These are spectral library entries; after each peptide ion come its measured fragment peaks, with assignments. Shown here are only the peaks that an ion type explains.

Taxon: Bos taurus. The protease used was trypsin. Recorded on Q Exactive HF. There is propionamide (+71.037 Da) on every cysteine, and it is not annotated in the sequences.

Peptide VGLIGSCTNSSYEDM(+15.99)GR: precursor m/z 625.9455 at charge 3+
<pre>
mz = 129.102, h = 140, annotation = a2
mz = 136.076, h = 950, annotation = immonium Y
mz = 157.097, h = 161, annotation = b2
mz = 171.113, h = 114, annotation = internal-GL
mz = 175.119, h = 94, annotation = y1
mz = 202.083, h = 113, annotation = internal-NS
mz = 216.098, h = 114, annotation = internal-TN
mz = 232.141, h = 174, annotation = y2
mz = 270.181, h = 908, annotation = b3
mz = 284.197, h = 84, annotation = internal-GLI
mz = 315.178, h = 248, annotation = y3-CH4SO
mz = 355.270, h = 367, annotation = a4
mz = 379.175, h = 298, annotation = y3
mz = 383.266, h = 190, annotation = b4
mz = 390.146, h = 92, annotation = internal-CTN
mz = 393.658, h = 78, annotation = y6++
mz = 430.205, h = 268, annotation = y4-CH4SO
mz = 494.202, h = 547, annotation = y4
mz = 559.246, h = 436, annotation = y5-CH4SO
mz = 605.236, h = 99, annotation = y5-H2O
mz = 623.244, h = 999, annotation = y5
mz = 722.307, h = 519, annotation = y6-CH4SO
mz = 786.307, h = 748, annotation = y6
mz = 809.342, h = 268, annotation = y7-CH4SO
mz = 873.334, h = 376, annotation = y7
mz = 896.370, h = 208, annotation = y8-CH4SO
mz = 960.365, h = 246, annotation = y8
mz = 1074.421, h = 121, annotation = y9
mz = 1158.442, h = 94, annotation = y10-NH3
mz = 1175.457, h = 82, annotation = y10
</pre>
Confidence: 99%